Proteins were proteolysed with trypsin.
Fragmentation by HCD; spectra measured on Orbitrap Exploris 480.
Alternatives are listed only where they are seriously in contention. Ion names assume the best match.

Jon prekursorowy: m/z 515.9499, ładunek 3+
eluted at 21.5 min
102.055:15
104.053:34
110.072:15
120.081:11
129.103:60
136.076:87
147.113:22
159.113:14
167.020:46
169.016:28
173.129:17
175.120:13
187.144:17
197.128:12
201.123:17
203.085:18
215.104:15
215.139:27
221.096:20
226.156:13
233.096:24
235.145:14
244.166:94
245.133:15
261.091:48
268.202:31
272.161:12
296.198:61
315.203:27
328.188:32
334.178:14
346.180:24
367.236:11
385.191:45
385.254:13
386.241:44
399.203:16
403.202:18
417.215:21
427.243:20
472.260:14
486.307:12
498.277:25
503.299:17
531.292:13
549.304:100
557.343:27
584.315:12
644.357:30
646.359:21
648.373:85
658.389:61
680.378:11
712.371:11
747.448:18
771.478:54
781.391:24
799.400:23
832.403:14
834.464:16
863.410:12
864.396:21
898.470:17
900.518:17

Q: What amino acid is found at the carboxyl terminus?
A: Lysine, symbol K.

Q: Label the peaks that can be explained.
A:
| m/z | ion |
|---|---|
| 147.113 | y1 +K |
| 244.166 | y2 +P |
| 315.203 | y3 +A |
| 386.241 | y4 +A |
| 648.373 | y6 +VY |
| 747.448 | y7 +V |
| 549.304 | b5 |
| 712.371 | b6 +Y |
| 799.400 | b7 +S |
| 898.470 | b8 +V |
| 129.103 | y1-H2O |
| 226.156 | y2-H2O |
| 531.292 | b5-H2O |
| 781.391 | b7-H2O |
| 334.178 | int(VYA) |
| 136.076 | imm Y |

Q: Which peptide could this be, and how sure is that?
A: GKVYTYSVVYAAPK
Match confidence: 0.99